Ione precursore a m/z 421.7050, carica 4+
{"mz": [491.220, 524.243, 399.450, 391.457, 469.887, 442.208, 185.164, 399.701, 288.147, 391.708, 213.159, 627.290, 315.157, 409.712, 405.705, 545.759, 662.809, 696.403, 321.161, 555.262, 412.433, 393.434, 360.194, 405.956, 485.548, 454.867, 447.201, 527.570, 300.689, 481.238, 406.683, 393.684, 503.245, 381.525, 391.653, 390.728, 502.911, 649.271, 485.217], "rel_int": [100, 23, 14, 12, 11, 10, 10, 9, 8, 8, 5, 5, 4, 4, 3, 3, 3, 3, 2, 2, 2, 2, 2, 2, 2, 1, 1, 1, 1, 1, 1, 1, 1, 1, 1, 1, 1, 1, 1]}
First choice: LVM[Oxidation]AYEEKEERDR
Posterior probability: 99%
Alternatives: none
Error: -1.5 ppm
Matched intensity: 69%
Backbone bonds with an ion: 7 of 12
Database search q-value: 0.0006
Protein match: Chromobox protein homolog 7 (Cbx7, Q8VDS3)
Position in protein: 53-65
Organism: Mus musculus
Measured neutral mass: 1682.791 Da
Stretches of unproven order: E7-E9, E10-R13
Annotation:
185.164 a2
213.159 b2
288.147 y4++
321.161 y7+++
360.194 b3
393.434 y12++++
393.684 y12++++ 13C
405.705 precursor-CH4SO++++
405.956 precursor-CH4SO++++ 13C
442.208 y10+++
481.238 y7++
491.220 y11+++
524.243 y12+++
545.759 y8++
555.262 b9++
627.290 y9++
662.809 y10++

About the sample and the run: Species sampled: Mus musculus. Conditions of this sample: strain: mouse embryonic stem cells; material: nuclear extract; treatment: DSSO cross-linking; extract: anti-ARID1A immunoprecipitation, high-pH reversed-phase fractionated. Enzyme: trypsin. Precursors were fragmented using CID; instrument: Orbitrap Fusion Lumos.